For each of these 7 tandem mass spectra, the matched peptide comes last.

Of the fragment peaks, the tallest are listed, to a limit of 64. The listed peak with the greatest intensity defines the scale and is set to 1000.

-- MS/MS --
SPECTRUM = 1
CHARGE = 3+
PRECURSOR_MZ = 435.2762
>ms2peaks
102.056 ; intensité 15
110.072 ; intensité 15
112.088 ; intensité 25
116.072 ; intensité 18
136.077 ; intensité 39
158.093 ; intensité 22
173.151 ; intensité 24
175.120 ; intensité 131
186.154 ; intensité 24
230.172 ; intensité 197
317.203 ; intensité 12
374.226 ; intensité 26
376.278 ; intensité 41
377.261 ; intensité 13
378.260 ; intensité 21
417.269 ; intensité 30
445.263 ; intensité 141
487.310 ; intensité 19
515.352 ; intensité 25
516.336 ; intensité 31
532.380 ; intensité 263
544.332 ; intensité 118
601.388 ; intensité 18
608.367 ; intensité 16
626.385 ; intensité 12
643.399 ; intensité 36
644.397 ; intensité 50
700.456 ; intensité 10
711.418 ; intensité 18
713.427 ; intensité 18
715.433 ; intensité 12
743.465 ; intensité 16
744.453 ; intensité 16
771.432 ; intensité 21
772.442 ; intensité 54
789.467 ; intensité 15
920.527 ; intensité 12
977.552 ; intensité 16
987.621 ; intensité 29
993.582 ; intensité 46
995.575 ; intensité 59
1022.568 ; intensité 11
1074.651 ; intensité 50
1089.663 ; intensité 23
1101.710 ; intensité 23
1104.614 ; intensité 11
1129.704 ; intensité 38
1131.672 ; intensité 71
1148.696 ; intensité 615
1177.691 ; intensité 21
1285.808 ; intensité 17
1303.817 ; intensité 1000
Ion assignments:
ion	m/z
imm. E	102.056
imm. R-NH3	112.088
y1-NH3	158.093
y1	175.120
cleaved tag	230.172
b1	317.203
b2	374.226
a3	417.269
b3	445.263
y2-NH3	515.352
a4	516.336
y2	532.380
b4	544.332
b5	643.399
y3-NH3	644.397
y4-NH3	743.465
a6	744.453
b6	772.442
y7	987.621
a7	1101.710
b7	1129.704
parent	1303.817
Proposed peptide: [TMT6plex]-SGAVVEK[TMT6plex]R 99%
Elemental formula: C51[13C]8H104N14[15N]2O16 | Explained intensity: 64% | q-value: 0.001 | Protein: Leucine--tRNA ligase (leuS, Q0K707) | Neutral mass: 1302.807 Da | Order not fixed by the main ion series: none

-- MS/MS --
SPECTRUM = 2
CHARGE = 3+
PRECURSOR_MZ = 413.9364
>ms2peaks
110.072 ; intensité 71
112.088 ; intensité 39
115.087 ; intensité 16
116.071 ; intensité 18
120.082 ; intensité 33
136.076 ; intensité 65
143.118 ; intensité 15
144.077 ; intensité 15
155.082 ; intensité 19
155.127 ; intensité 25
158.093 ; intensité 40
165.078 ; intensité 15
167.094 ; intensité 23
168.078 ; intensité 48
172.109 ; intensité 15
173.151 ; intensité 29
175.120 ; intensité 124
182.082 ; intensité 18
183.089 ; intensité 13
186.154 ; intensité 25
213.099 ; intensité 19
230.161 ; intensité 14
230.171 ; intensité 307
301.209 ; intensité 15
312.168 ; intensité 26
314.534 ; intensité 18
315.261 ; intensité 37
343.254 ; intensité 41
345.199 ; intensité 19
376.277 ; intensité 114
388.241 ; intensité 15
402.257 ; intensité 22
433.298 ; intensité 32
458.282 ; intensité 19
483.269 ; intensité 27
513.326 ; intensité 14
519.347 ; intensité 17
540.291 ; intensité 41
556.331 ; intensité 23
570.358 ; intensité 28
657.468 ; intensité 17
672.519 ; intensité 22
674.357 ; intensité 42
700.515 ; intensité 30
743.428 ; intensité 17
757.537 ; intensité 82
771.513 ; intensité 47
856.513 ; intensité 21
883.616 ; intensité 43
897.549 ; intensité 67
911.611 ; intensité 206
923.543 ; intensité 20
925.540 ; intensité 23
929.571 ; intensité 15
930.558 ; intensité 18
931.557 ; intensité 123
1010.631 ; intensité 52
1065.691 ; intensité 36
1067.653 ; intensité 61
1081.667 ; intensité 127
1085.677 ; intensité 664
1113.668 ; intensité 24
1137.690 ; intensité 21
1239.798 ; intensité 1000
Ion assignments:
ion	m/z
imm. R-NH3	112.088
y1-NH3	158.093
y1	175.120
cleaved tag	230.171
y3-NH3	312.168
a1	315.261
b1	343.254
y5	483.269
y6	540.291
a2	672.519
b2	700.515
b3	757.537
a5	883.616
y7	897.549
b5	911.611
b7	1065.691
parent	1239.798
Proposed peptide: [TMT6plex]-IK[TMT6plex]GPGPGR 98%
Elemental formula: C50[13C]8H100N14[15N]2O13 | Explained intensity: 51% | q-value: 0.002 | Protein: Small ribosomal subunit protein uS11 (rpsK, Q0K643) | Neutral mass: 1238.787 Da | Order not fixed by the main ion series: P4-G5, P6-G7

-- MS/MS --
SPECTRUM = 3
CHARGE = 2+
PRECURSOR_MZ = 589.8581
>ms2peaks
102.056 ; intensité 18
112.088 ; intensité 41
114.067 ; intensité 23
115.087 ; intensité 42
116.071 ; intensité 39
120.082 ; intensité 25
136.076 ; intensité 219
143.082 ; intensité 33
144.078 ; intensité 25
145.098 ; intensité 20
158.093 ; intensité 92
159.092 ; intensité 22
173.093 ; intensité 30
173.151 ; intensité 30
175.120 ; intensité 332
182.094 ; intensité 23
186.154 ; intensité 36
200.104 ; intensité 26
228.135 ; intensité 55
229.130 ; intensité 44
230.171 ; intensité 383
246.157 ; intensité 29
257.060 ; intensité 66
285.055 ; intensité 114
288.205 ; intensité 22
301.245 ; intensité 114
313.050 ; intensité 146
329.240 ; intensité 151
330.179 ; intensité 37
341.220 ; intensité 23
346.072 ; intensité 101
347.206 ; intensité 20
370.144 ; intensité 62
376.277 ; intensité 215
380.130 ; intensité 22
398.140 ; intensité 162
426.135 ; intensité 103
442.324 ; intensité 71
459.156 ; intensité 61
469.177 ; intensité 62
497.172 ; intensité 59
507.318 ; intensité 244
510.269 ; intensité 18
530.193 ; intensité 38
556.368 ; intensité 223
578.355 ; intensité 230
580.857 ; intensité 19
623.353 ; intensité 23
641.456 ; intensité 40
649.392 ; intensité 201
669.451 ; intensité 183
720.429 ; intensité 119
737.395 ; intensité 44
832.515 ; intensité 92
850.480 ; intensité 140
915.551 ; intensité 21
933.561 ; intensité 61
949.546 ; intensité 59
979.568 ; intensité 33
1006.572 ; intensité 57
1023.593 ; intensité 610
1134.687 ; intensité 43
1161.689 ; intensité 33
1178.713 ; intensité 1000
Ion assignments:
ion	m/z
imm. R-NH3	112.088
imm. Y	136.076
y1-NH3	158.093
y1	175.120
y2-NH3	229.130
cleaved tag	230.171
y2	246.157
a1	301.245
b1	329.240
y3-NH3	330.179
LNL internal	341.220
y3	347.206
b2	442.324
y4	510.269
b3	556.368
parent-H2O++	580.857
y5	623.353
a4	641.456
b4	669.451
y6	737.395
b5	832.515
y7	850.480
b6-H2O	915.551
b6	933.561
parent	1178.713
Proposed peptide: [TMT6plex]-VLNLYTAR 99%
Elemental formula: C51[13C]4H92N13[15N]O14 | Explained intensity: 51% | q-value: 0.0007 | Protein: ABC-type transporter, periplasmic component: FeTfamily (H16_A0759, Q0KDL4) | Neutral mass: 1177.702 Da | Order not fixed by the main ion series: none

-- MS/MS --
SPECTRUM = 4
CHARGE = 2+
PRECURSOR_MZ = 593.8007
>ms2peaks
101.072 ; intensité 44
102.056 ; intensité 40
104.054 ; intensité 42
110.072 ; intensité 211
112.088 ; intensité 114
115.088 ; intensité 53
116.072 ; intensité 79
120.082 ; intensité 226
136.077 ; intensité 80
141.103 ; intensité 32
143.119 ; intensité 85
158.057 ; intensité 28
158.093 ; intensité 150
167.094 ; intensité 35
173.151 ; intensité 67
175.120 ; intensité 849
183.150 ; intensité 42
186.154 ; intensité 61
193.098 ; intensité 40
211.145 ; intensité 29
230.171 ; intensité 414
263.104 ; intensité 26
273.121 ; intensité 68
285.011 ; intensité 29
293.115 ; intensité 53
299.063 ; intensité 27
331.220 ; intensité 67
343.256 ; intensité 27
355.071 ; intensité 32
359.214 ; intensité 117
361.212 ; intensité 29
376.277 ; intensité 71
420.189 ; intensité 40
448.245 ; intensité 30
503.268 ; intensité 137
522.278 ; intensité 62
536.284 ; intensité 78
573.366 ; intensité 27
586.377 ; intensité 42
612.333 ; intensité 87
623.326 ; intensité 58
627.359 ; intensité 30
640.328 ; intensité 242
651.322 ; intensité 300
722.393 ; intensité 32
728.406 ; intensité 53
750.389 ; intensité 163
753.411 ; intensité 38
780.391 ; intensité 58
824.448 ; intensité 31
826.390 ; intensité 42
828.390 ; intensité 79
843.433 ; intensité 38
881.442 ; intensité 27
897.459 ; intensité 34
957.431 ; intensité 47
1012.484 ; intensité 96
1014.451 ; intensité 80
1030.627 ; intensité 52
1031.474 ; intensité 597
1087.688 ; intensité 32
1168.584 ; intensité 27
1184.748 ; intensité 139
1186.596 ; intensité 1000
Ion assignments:
ion	m/z
imm. E	102.056
imm. R-NH3	112.088
imm. F	120.082
imm. Y	136.077
y1-NH3	158.093
y1	175.120
cleaved tag	230.171
y2-NH3	273.121
a1	331.220
b1	359.214
y3-NH3	420.189
b2	522.278
y4	536.284
a3	623.326
b3	651.322
a4	722.393
b4	750.389
y6	828.390
b5	897.459
b6	1012.484
parent	1186.596
Proposed peptide: [TMT6plex]-EYEVFDR 99%
Elemental formula: C51[13C]4H80N11[15N]O17 | Explained intensity: 58% | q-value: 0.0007 | Protein: Response regulator, OmpR-family (ompR, Q0KBM3) | Neutral mass: 1185.587 Da | Order not fixed by the main ion series: none

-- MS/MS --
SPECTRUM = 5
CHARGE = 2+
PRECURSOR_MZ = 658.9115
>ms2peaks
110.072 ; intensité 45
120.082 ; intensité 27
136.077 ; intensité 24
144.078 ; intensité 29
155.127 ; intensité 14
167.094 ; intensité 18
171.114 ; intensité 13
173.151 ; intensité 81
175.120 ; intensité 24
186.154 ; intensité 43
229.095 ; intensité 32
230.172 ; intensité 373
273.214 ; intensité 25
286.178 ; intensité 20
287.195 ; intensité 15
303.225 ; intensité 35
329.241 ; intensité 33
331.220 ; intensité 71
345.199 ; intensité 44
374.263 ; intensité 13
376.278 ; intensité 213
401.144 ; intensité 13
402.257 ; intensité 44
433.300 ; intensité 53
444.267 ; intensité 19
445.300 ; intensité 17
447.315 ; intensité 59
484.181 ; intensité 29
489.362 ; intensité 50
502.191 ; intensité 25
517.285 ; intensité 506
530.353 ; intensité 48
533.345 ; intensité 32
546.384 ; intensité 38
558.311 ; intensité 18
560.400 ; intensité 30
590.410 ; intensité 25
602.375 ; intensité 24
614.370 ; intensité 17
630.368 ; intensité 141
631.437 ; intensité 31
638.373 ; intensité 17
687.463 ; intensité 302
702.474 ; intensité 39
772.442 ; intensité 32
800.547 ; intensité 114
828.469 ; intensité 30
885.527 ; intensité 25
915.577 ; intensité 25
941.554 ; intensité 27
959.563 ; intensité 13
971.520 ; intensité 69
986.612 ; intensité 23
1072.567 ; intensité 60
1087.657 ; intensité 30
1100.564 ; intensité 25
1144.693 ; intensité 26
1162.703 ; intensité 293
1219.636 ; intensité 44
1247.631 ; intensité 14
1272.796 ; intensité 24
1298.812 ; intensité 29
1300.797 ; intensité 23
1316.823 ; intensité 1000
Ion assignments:
ion	m/z
cleaved tag	230.172
a1	303.225
b1	331.220
a2	374.263
y1	376.278
b2	402.257
y2	489.362
b3	517.285
y3	590.410
a4	602.375
b4	630.368
y4	687.463
y5	800.547
b6	828.469
y6	915.577
b7	941.554
y7	986.612
parent	1316.823
Proposed peptide: [TMT6plex]-TADIPTLK[TMT6plex] 99%
Elemental formula: C54[13C]8H107N11[15N]2O17 | Explained intensity: 64% | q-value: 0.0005 | Protein: Probable extra-cytoplasmic solute receptor,putative component of transport system, tripartite tricarboxylate transport (TTT) family (H16_A3718, Q0K5E7) | Neutral mass: 1315.808 Da | Order not fixed by the main ion series: none

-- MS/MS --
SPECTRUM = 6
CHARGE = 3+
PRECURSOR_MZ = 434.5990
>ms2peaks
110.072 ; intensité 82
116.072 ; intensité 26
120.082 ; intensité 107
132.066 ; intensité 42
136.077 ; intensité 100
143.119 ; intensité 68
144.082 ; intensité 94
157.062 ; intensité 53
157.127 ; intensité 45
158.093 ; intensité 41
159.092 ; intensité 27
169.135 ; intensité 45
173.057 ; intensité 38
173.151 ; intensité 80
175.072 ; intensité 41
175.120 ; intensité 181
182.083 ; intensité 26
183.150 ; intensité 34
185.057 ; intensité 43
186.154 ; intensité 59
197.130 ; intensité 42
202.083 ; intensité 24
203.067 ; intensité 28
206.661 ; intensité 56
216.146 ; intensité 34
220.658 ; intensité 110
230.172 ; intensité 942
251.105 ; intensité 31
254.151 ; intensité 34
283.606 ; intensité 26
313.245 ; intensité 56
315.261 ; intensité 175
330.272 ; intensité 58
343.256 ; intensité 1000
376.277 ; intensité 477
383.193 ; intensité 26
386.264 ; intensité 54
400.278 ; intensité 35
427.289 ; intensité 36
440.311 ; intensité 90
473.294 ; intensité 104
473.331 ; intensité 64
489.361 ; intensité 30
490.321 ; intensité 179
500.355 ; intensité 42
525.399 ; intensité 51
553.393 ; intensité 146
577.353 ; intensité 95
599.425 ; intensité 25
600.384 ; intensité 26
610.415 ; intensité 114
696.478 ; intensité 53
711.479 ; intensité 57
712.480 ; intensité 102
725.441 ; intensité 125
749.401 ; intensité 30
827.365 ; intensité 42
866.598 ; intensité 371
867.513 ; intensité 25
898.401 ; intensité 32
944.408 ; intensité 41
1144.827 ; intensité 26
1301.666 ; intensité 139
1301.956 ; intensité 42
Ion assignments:
ion	m/z
cleaved tag	230.172
a1	315.261
b1	343.256
y1	376.277
PLGD internal	383.193
b2	440.311
y2-NH3	473.294
y2	490.321
a3	525.399
b3	553.393
y3	577.353
b4	610.415
b5	725.441
y5	749.401
Proposed peptide: [TMT6plex]-LPLGDSNK[TMT6plex] 99%
Elemental formula: C52[13C]8H102N12[15N]2O17 | Explained intensity: 54% | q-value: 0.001 | Protein: Probable periplasmic serine endoprotease DegP-like (H16_A2560, Q0K8M8) | Neutral mass: 1300.775 Da | Order not fixed by the main ion series: none

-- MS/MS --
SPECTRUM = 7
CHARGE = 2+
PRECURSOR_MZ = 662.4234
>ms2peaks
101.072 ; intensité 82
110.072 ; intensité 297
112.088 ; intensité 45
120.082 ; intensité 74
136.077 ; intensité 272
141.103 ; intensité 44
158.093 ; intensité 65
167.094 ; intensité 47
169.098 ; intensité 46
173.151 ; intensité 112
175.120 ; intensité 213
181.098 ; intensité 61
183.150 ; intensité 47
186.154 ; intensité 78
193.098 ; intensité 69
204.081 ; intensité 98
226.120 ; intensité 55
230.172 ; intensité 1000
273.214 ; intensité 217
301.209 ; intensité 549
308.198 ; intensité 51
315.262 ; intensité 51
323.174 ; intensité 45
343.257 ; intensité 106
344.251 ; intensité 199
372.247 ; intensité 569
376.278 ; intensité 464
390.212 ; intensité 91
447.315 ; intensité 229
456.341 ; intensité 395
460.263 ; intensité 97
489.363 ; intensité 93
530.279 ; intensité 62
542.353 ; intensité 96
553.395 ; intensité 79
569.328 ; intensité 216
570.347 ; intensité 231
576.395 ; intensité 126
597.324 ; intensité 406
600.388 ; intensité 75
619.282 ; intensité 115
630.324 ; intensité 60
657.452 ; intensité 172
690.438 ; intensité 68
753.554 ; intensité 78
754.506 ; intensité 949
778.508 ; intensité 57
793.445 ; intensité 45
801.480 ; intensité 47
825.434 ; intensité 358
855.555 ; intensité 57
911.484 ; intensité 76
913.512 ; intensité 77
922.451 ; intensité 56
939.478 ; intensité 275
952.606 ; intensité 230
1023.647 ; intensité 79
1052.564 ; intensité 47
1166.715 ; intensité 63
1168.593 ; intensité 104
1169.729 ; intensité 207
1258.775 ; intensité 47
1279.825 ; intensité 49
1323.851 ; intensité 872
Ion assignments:
ion	m/z
cleaved tag	230.172
a1	273.214
b1	301.209
PPI internal	308.198
a2	344.251
b2	372.247
y1	376.278
y2	447.315
a4	542.353
b4	570.347
y4	657.452
y5	754.506
y6	855.555
y7	952.606
y8	1023.647
parent	1323.851
Proposed peptide: [TMT6plex]-AAPTPPIAK[TMT6plex] 99%
Elemental formula: C56[13C]8H108N12[15N]2O15 | Explained intensity: 53% | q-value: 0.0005 | Protein: DNA gyrase subunit A (gyrA, Q0KDI5) | Neutral mass: 1322.832 Da | Order not fixed by the main ion series: P6-I7

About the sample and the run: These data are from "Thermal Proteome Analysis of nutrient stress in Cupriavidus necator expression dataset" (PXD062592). Material from Cupriavidus necator H16 was analysed. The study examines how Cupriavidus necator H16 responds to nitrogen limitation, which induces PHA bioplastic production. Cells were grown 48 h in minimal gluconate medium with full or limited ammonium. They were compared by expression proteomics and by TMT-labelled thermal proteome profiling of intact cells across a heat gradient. For digestion, trypsin was used. Acquired on Q Exactive. Fragment peaks have been charge-reduced to 1+ wherever their charge could be determined.